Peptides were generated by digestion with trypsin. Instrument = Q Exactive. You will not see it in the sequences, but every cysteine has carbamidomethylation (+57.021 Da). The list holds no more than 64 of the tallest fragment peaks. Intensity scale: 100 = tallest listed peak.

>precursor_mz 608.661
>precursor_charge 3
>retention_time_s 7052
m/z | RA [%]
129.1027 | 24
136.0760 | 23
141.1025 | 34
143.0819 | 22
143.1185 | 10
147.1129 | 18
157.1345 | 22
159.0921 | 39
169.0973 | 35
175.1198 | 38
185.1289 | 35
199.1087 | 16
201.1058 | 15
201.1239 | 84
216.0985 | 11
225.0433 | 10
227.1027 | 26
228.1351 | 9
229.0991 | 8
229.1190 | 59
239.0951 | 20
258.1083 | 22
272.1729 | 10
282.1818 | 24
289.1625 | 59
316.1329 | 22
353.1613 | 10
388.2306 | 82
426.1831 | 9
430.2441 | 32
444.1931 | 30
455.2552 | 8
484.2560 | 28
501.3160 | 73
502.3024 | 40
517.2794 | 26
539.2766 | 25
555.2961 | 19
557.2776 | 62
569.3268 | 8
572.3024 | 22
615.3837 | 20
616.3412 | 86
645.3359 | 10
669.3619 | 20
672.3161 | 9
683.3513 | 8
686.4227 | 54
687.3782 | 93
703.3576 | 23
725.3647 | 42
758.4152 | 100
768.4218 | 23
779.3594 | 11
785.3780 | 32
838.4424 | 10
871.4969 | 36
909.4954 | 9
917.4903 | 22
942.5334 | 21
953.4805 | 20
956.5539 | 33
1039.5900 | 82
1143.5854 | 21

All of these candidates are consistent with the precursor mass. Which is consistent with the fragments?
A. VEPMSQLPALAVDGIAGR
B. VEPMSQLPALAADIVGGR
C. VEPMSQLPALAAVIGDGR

B

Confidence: 0.99
Explained peaks:
- 175.1198: y1 +R
- 289.1625: y3 +GG
- 388.2306: y4 +V
- 501.3160: y5 +I
- 616.3412: y6 +D
- 687.3782: y7 +A
- 758.4152: y8 +A
- 871.4969: y9 +L
- 942.5334: y10 +A
- 1039.5900: y11 +P
- 229.1190: b2 +VE
- 785.3780: b7
- 953.4805: b9 +PA
- 669.3619: y7-H2O
- 201.1239: a2
- 141.1025: int(PA-CO)
- 143.0819: int(AA)
- 157.1345: int(AL-CO)
- 169.0973: int(PA)
- 185.1289: int(AL)
- 199.1087: int(EP-CO)
- 201.1058: int(PM-CO)
- 216.0985: int(SQ)
- 227.1027: int(EP)
- 229.0991: int(PM)
- 258.1083: int(AAD)
- 282.1818: int(LPA)
- 316.1329: int(PMS)
- 444.1931: int(PMSQ)
- 557.2776: int(PMSQL)